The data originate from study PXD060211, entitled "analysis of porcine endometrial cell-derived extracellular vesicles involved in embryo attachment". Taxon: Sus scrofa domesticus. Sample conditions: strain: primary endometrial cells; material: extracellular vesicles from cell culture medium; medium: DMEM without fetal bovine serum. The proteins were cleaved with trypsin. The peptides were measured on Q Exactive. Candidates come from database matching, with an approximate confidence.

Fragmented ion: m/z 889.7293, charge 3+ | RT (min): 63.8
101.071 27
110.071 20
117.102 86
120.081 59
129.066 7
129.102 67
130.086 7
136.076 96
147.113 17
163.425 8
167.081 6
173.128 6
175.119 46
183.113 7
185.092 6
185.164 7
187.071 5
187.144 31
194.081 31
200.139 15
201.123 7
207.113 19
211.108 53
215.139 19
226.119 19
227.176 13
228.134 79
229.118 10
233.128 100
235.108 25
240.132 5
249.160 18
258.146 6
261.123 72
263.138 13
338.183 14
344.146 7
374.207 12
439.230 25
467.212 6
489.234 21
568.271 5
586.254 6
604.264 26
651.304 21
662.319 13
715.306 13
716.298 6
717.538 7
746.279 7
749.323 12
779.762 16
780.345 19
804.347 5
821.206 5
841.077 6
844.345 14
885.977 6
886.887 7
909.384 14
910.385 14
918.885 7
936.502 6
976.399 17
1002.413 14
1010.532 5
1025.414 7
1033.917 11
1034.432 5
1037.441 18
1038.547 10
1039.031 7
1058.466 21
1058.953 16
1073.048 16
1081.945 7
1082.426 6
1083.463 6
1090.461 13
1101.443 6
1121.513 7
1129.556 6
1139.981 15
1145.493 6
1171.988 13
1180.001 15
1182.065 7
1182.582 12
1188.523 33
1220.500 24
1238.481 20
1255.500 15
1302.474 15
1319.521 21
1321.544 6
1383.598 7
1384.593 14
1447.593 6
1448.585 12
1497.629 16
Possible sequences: {"VQPYLDDFQNKW[+31.9898]QEEM[+15.9949]ETYR": "good, 90%"}
Modified residues: dioxidation on W12 and oxidation on M16
Formula: C117H167N29O41S
Calculated mass: 2666.1595 Da
Error: +2.5 ppm
Backbone bonds with an ion: 15 of 19
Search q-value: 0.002
Labelled peaks: 101.071 (Q immonium); 120.081 (F immonium); 136.076 (Y immonium); 175.119 (y(1)); 200.139 (a(2)); 211.108 (b(2)-NH3); 228.134 (b(2)); 338.183 (y(2)); 344.146 (LDD internal); 374.207 (PYL internal); 439.230 (y(3)); 489.234 (PYLD internal); 568.271 (y(4)); 651.304 (y(5)-CH4SO); 715.306 (y(5)); 780.345 (y(6)-CH4SO); 844.345 (y(6)); 886.887 (y(13)-CH4SO(2+)); 909.384 (y(7)-CH4SO); 910.385 (y(13)-NH3(2+)); 918.885 (y(13)(2+)); 976.399 (y(14)(2+)); 1025.414 (y(15)-NH3(2+)); 1033.917 (y(15)(2+)); 1037.441 (y(8)-CH4SO); 1058.466 (y(16)-CH4SO(2+)); 1081.945 (y(16)-NH3(2+)); 1083.463 (y(8)-H2O); 1090.461 (y(16)(2+)); 1101.443 (y(8)); 1171.988 (y(17)(2+)); 1188.523 (y(18)-CH4SO(2+)); 1220.500 (y(18)(2+)); 1302.474 (y(9)-NH3); 1319.521 (y(9)); 1447.593 (y(10))